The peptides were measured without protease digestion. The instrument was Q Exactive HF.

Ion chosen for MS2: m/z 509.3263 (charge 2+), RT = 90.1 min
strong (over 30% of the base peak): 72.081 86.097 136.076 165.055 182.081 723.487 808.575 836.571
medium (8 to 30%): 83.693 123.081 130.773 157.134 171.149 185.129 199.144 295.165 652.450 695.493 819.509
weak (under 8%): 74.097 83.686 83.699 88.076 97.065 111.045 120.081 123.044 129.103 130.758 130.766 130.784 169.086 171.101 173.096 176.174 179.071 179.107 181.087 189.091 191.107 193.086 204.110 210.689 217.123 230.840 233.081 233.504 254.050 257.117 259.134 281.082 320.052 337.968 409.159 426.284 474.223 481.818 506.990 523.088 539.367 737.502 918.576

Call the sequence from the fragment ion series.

The precursor is at m/z 509.3263, its charge is 2+, and its neutral mass is 1016.638 Da.

y series, read from the C-terminus, beginning at water plus a proton (19.018):
y1 182.081: +163.063 = Y
y2 295.165: +113.084 = L/I
y? 819.509: +524.344 = a stretch of undetermined residues
y? 918.576: +99.067 = V
Going from the last y ion to the whole peptide (MH+): 99.07 = V

b fragments, read from the N-terminus, starting with one proton (1.007):
b2 199.144: +198.137 = a mass that would fit V + V
b4 426.284: +227.140 = a gap, perhaps A + R, or L/I + N, or Q + V
b5 539.367: +113.083 = L/I
b6 652.450: +113.083 = L/I
b7 723.487: +71.037 = A
b8 836.571: +113.084 = L/I
Between the last b ion and the whole peptide (MH+ - H2O): 163.06 = Y

That gives VV<227.140>LLALY; these steps do not settle the rest. Leu and Ile weigh the same, so both are written L.

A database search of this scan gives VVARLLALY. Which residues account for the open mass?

- AR: calculated 227.138, observed 227.140
Calculated mass 1016.638 Da; observed 1016.638 Da.

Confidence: 0.99
Ion assignments: 72.081 immonium V | 86.097 immonium L/I | 136.076 immonium Y | 157.134 int. LA-CO | 171.149 a2 | 182.081 y1 | 185.129 int. LA | 199.144 b2 | 295.165 y2 | 426.284 b4 | 539.367 b5 | 652.450 b6 | 695.493 a7 | 723.487 b7 | 808.575 a8 | 819.509 y7 | 836.571 b8 | 918.576 y8